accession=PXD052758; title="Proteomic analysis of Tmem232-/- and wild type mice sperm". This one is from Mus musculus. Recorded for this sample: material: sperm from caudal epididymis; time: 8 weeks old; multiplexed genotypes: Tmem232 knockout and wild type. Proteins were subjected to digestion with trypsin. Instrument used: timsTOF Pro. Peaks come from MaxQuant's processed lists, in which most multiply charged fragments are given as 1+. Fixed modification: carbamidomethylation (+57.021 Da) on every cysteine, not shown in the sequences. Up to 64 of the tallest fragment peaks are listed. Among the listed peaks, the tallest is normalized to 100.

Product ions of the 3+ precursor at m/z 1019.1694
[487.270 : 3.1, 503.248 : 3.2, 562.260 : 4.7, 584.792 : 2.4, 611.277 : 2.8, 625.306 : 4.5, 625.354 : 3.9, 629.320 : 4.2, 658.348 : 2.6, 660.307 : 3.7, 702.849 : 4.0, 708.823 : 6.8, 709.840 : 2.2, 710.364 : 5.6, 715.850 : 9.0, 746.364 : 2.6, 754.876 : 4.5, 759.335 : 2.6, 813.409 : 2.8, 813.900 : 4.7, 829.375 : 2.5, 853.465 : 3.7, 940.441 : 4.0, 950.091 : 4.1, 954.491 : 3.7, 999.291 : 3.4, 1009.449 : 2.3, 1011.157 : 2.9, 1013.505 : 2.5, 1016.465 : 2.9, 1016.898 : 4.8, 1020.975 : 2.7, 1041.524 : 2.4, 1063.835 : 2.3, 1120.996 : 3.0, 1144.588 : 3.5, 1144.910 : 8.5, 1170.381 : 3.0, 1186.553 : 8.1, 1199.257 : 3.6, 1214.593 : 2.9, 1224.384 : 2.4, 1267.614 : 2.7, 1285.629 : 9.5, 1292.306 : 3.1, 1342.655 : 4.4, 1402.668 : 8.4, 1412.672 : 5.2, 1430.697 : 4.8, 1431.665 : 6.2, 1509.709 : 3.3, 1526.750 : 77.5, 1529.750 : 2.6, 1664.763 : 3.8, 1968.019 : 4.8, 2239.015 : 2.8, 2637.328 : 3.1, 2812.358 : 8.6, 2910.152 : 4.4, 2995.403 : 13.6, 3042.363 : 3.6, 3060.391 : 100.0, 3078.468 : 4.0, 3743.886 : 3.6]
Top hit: MLPVTFHQPDTYVPSQETMDLLTTYK
Confidence in the match: 0.90
Precursor error: +4.8 ppm; Bond coverage: 9 of 25; Taxon: Mus musculus; Observed mass: 3054.486 Da
Peak labels: 625.31 b11-H2O(2+); 625.35 y5; 710.36 internal PVTFHQ; 715.85 b12(2+); 754.88 y13-H2O(2+); 813.41 y14(2+); 813.90 b14(2+); 853.47 y7; 954.49 b8; 1013.51 precursor-NH3(3+); 1214.59 y10; 1267.61 b11; 1342.66 y11; 1412.67 b12-H2O; 1430.70 b12; 1509.71 y13-NH3; 1526.75 y13; 1529.75 b13